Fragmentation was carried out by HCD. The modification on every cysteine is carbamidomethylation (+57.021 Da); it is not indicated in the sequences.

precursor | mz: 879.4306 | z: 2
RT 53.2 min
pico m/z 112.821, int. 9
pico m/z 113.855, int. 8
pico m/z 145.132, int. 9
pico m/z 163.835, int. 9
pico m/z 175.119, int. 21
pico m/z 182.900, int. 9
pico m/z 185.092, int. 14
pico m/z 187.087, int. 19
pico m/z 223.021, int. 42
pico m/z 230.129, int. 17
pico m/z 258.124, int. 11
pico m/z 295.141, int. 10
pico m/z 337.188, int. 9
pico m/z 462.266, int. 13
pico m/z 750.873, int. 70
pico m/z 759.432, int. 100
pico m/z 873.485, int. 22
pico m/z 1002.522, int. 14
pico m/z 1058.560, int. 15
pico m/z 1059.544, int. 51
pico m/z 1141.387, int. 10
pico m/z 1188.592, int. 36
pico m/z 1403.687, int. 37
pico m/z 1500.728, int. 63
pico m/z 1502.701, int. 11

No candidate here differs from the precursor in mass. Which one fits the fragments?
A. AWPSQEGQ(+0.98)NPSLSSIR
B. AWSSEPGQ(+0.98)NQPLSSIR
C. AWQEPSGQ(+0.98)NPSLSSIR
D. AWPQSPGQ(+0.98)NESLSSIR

Option: A; peptide: AWPSQEGQ(+0.98)NPSLSSIR. Tally of matched b and y ions: 11 for A, 5 for B, 9 for C and 7 for D.

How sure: 0.95
Peak annotations:
175.119  y1
185.092  internal PS
230.129  a2
258.124  b2
462.266  y4
750.873  y14^2
759.432  y7
873.485  y8
1002.522  y9
1059.544  y10
1188.592  y11
1403.687  y13
1500.728  y14